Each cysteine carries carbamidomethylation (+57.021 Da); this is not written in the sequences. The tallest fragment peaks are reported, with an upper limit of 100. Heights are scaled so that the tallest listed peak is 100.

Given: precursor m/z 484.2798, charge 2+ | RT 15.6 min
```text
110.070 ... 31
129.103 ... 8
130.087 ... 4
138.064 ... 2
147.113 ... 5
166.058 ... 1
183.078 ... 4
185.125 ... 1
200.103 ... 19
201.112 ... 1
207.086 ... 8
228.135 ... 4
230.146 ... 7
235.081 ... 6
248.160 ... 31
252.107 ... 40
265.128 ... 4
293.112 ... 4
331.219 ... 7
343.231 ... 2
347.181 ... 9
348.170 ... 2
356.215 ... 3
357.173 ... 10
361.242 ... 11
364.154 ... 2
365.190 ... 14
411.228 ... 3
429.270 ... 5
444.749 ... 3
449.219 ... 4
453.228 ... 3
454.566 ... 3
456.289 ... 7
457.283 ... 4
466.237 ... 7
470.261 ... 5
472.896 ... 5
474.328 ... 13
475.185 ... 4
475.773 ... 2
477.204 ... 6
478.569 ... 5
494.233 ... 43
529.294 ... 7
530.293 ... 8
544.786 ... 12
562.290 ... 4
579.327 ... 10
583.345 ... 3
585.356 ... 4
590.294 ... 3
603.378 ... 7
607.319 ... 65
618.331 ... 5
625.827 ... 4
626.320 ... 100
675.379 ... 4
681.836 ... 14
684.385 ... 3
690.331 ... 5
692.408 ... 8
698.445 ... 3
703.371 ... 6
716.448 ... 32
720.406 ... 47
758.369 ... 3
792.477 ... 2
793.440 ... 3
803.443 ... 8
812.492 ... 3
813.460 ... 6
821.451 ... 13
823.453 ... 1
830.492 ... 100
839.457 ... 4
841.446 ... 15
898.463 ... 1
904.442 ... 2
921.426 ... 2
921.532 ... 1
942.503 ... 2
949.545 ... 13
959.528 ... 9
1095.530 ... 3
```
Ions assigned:
147.113  y_1
248.160  y_2
361.242  y_3
474.328  y_4
603.378  y_5
716.448  y_6
830.492  y_7
252.107  b_2
365.190  b_3
494.233  b_4
607.319  b_5
720.406  b_6
821.451  b_7
411.228  b_7^2
129.103  y_1-H2O
130.087  y_1-NH3
230.146  y_2-H2O
343.231  y_3-H2O
585.356  y_5-H2O
698.445  y_6-H2O
812.492  y_7-H2O
813.460  y_7-NH3
235.081  b_2-NH3
347.181  b_3-H2O
348.170  b_3-NH3
477.204  b_4-NH3
590.294  b_5-NH3
703.371  b_6-NH3
803.443  b_7-H2O
466.237  a_4
579.327  a_5
692.408  a_6
475.773  p-NH3^2
228.135  NL internal
356.215  LEI internal
357.173  NLE internal
470.261  NLEI internal
110.070  Imm-H
Plausible peptides:
- HNLEILTK: almost certain, 99%
Modified residues: none
Theoretical neutral mass: 966.5498 Da
Mass error: -4.9 ppm
Explained intensity: 64%
Bonds covered: 7 of 7

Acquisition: The digest was prepared with trypsin. Note that the instrument was TripleTOF 5600.